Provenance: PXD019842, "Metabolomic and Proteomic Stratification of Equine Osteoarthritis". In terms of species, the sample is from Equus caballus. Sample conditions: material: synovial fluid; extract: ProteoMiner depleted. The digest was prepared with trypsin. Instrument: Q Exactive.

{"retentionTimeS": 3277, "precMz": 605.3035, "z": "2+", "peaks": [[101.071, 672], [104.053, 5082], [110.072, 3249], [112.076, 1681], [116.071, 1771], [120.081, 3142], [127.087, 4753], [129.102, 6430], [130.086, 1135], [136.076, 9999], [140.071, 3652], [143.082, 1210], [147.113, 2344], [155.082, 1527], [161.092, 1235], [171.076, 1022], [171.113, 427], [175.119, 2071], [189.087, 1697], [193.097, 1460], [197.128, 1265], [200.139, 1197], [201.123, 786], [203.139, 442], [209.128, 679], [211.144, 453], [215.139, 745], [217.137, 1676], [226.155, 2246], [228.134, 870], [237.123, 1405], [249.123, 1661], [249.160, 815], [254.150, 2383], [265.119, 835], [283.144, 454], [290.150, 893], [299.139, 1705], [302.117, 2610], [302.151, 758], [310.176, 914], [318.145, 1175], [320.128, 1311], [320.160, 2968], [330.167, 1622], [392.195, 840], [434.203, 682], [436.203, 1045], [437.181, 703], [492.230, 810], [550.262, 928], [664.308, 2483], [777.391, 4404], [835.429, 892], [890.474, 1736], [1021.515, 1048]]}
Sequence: STMILN(deam)LC(cam)TR (very low)
Neutral mass: 1208.592 Da
Assigned peaks:
104.05 imm M
161.09 a2
171.08 b2-H2O
175.12 y1
189.09 b2
302.12 b3-H2O
320.13 b3
664.31 y5
777.39 y6
890.47 y7
1021.52 y8